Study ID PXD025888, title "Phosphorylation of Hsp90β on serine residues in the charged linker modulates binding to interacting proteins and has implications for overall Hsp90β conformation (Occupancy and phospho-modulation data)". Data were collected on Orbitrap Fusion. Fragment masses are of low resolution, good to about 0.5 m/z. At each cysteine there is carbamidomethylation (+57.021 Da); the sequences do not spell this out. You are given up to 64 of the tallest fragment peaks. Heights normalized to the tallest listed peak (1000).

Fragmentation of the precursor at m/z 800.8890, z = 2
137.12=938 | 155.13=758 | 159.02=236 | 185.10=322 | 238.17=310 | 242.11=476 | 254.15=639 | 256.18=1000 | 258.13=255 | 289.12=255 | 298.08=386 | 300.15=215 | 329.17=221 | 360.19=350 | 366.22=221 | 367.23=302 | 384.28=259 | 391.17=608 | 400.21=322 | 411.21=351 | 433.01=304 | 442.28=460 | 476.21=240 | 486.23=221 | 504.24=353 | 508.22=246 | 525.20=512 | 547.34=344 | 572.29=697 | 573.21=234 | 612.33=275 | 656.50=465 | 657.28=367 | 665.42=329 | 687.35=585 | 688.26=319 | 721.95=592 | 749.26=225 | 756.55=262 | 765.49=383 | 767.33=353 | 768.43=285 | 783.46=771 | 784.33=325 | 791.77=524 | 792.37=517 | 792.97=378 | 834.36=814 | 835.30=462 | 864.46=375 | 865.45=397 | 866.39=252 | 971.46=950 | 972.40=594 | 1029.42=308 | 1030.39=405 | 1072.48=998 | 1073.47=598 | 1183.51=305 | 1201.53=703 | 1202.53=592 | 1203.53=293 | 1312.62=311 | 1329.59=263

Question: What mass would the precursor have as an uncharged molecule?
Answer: First m/z − 1.00728, then × 2: 1599.763 Da.

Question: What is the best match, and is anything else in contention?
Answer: ASLQETHFDSTQTK[Label:13C(6)15N(2)]
Conf.: 0.99

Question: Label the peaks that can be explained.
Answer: 256.18: y2+; 1072.48: y9+; 971.46: y8+; 137.12: y1-H2O+; 834.36: y7+; 155.13: y1+; 1201.53: y10+; 572.29: y5+; 254.15: b3-H2O+; 1073.47: y9+ iso1; 972.40: y8+ iso1; 721.95: y12++; 1202.53: y10+ iso1; 687.35: y6+; 791.77: precursor-H2O++; 835.30: y7+ iso1; 765.49: y13++; 767.33: b7+; 665.42: y11++; 400.21: b4+; 688.26: y6+ iso1; 1029.42: b9+; 612.33: b6-H2O+; 1329.59: y11+; 756.55: y13-H2O++; 384.28: y3+; 159.02: b2+; 573.21: y5+ iso1; 749.26: b7-H2O+; 486.23: y8++; 366.22: y3-H2O+

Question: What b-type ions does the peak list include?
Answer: b2, b4, b7 and b9.

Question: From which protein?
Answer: UBX domain-containing protein 7 (UBXN7, O94888), residues 296 to 309.

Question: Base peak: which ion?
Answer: Ion: y2+. m/z: 256.18. Corresponds to the last 2 residues (TK), charge 1+.